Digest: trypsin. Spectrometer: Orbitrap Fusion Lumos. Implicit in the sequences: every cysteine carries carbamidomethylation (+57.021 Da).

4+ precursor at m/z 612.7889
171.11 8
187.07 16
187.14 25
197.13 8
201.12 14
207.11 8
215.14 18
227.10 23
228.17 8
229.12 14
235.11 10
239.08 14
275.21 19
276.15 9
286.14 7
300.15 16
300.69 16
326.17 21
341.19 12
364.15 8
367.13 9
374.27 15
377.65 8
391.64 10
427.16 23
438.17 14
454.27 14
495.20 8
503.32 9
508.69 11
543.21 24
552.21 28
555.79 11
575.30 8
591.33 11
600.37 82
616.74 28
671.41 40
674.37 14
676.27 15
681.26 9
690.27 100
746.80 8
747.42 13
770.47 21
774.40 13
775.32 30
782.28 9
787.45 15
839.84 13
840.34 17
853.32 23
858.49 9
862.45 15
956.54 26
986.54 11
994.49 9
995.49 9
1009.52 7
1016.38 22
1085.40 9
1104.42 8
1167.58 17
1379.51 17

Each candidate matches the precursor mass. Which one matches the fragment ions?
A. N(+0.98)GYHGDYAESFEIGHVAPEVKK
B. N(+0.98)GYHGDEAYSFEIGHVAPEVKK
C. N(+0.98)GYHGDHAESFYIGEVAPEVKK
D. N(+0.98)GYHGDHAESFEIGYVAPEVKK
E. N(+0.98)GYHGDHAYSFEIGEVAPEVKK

Candidate E, N(+0.98)GYHGDHAYSFEIGEVAPEVKK. How many b and y ions does each candidate match? 9 for A, 9 for B, 17 for C, 12 for D and 20 for E.

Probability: 95%
Fragment annotation:
y2: 275.21
y3: 374.27
y4: 503.32
y5: 600.37
y5++: 300.69
y6: 671.41
y7: 770.47
y9: 956.54
b7: 782.28
b7++: 391.64
b8: 853.32
b8++: 427.16
b9: 1016.38
b9++: 508.69
b10++: 552.21
b12: 1379.51
b12++: 690.27
b13++: 746.80
b14++: 775.32
b15++: 839.84
b10-H2O: 1085.40
b10-H2O++: 543.21
b11-H2O++: 616.74
b12-H2O++: 681.26
int. IG: 171.11
int. GE: 187.07
int. EV-CO: 201.12
int. AY-CO: 207.11
int. PE: 227.10
int. VK: 228.17
int. EV: 229.12
int. AY: 235.11
int. GEV: 286.14
int. EIG: 300.15
int. PEV: 326.17
int. SFE: 364.15
int. PEVK: 454.27
b15++ M+1: 840.34